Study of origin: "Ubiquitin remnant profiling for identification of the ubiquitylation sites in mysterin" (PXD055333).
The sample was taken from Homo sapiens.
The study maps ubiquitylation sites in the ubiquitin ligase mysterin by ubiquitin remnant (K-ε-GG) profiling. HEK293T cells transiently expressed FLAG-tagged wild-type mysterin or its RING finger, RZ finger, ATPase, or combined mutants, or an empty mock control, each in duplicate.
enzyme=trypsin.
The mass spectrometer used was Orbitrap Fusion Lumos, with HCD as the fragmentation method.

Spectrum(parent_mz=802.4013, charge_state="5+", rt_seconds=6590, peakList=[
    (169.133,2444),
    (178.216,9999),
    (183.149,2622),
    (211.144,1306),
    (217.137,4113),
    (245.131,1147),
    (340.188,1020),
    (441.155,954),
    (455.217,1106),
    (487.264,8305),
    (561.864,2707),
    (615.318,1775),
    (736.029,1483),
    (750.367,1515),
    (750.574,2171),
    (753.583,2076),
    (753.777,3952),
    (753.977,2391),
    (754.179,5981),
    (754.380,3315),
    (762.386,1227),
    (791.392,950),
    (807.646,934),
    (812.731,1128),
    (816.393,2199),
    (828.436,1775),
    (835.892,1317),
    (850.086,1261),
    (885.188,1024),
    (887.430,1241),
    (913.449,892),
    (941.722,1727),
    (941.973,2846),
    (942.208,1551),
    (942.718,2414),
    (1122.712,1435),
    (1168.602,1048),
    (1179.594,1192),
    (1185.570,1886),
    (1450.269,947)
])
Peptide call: IMPLEDMNEFTTHILEVINAHMVLSK[GG]ANSQPSAGR [about even]
Measured neutral mass: 4006.970 Da
Peak annotations: a_2 = 217.137; b_2 = 245.131; int(PLE) = 340.188; y_5 = 487.264; y_6 = 615.318; y_8 = 816.393; y_9 = 887.430; y_21++ = 1168.602